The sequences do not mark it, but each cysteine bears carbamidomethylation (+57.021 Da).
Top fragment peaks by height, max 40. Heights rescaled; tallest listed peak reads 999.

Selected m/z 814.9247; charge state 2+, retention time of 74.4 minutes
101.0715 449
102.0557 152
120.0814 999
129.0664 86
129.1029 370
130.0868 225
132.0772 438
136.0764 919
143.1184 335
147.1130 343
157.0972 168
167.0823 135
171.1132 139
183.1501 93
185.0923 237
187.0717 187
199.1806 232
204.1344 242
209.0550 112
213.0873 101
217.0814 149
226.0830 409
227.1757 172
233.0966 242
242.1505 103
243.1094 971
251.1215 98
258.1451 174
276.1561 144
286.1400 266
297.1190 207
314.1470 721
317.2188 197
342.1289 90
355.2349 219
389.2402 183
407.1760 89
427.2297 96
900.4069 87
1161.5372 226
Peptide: NQALVFM(ox)DTYILGK
Est. probability: 90%
PTMs: oxidation on M7
Formula: C74H117N17O22S
Matched intensity: 66%
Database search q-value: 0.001
Protein: DUF3798 domain-containing protein (HMPREF9195_00036, A0AA87NW78)
Precursor neutral mass: 1627.835 Da
Order not shown by the fragments: N1-Q2, V5-I11
Fragment assignments:
imm(Q) 101.0715
imm(F) 120.0814
y1-H2O 129.1029
y1-NH3 130.0868
imm(Y) 136.0764
int LG-CO 143.1184
y1 147.1130
int LG 171.1132
int IL-CO 199.1806
y2 204.1344
int DT 217.0814
b2-NH3 226.0830
int IL 227.1757
b2 243.1094
b3-NH3 297.1190
b3 314.1470
y3 317.2188
b4 427.2297

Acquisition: Sample details: organism: Treponema sp. T19; material: cell pellet. The protease here was trypsin. Run on Q Exactive.